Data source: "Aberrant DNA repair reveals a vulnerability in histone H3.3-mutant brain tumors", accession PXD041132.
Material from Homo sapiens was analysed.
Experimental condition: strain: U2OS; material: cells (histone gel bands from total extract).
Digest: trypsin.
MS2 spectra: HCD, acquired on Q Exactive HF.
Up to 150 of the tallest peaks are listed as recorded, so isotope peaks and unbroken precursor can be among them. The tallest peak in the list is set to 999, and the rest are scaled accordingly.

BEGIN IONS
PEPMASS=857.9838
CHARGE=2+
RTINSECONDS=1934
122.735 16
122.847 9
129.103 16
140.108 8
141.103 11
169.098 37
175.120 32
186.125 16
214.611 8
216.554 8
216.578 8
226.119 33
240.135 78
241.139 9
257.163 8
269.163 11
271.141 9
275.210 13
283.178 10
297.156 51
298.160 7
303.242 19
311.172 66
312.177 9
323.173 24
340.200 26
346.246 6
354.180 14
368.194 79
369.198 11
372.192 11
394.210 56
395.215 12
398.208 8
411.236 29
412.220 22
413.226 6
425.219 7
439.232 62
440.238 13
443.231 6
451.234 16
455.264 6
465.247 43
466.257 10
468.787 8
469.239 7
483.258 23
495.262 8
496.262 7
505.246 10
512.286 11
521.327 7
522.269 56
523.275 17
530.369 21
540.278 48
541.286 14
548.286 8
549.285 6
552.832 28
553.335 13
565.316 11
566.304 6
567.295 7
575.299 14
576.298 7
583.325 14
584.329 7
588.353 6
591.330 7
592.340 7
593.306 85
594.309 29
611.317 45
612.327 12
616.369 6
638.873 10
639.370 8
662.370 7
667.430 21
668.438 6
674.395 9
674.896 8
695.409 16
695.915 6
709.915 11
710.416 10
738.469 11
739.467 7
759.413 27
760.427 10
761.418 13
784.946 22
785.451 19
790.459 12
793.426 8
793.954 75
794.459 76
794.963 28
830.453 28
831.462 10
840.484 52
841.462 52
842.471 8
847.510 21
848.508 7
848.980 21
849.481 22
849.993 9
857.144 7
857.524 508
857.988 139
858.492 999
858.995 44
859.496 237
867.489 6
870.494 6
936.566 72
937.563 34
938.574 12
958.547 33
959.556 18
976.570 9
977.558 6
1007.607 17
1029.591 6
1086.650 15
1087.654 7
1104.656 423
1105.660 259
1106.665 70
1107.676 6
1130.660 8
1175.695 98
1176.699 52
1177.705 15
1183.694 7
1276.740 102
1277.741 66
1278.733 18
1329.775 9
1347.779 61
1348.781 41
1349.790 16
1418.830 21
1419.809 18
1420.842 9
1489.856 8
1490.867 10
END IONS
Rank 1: GAPAAATAPAPTAHK[+56.0262]AKK [more likely than not, 80%] or GAPAAATAPAPTAHKAK[+56.0262]K [less likely, 5%]
These differ only in where the modification sits.
Taxon: Homo sapiens
Assignments, assuming the first: 275.210 y2, 346.246 y3, 530.369 y4, 667.430 y5, 738.469 y6, 936.566 y8, 1007.607 y9, 1104.656 y10, 552.832 y10++, 1175.695 y11, 588.353 y11++, 1276.740 y12, 638.873 y12++, 1347.779 y13, 674.395 y13++, 1418.830 y14, 709.915 y14++, 1489.856 y15, 793.954 y16++, 226.119 b3, 297.156 b4, 368.194 b5, 439.232 b6, 540.278 b7, 611.317 b8, 593.306 b14++, 784.946 b17++, 129.103 y1-H2O, 1086.650 y10-H2O, 1329.775 y13-H2O, 522.269 b7-H2O, 269.163 a4, 340.200 a5, 411.236 a6, 512.286 a7, 583.325 a8, 848.980 prec-H2O++, 857.988 prec++, 141.103 int. AP-CO, 169.098 int. AP, 240.135 int. APA, 311.172 int. APAA, 412.220 int. PAAAT, 483.258 int. PAAATA, 575.299 int. PAPTAH, 591.330 int. PTAHK[+56.0262], 241.139 int. APA isotope, 298.160 b4 isotope, 312.177 int. APAA isotope, 369.198 b5 isotope, 413.226 int. PAAAT isotope, 440.238 b6 isotope, 523.275 b7-H2O isotope, 541.286 b7 isotope, 553.335 y10++ isotope, 576.298 int. PAPTAH isotope, 584.329 a8 isotope, 639.370 y12++ isotope, 668.438 y5 isotope, 674.896 y13++ isotope, 710.416 y14++ isotope, 739.467 y6 isotope, 785.451 b17++ isotope, 794.459 y16++ isotope, 794.963 y16++ 2nd isotope, 849.481 prec-H2O++ isotope, 937.563 y8 isotope, 938.574 y8 2nd isotope, 1087.654 y10-H2O isotope, 1105.660 y10 isotope, 1106.665 y10 2nd isotope, 1107.676 y10 3rd isotope, 1176.699 y11 isotope, 1177.705 y11 2nd isotope, 1277.741 y12 isotope, 1348.781 y13 isotope, 1349.790 y13 2nd isotope, 1490.867 y15 isotope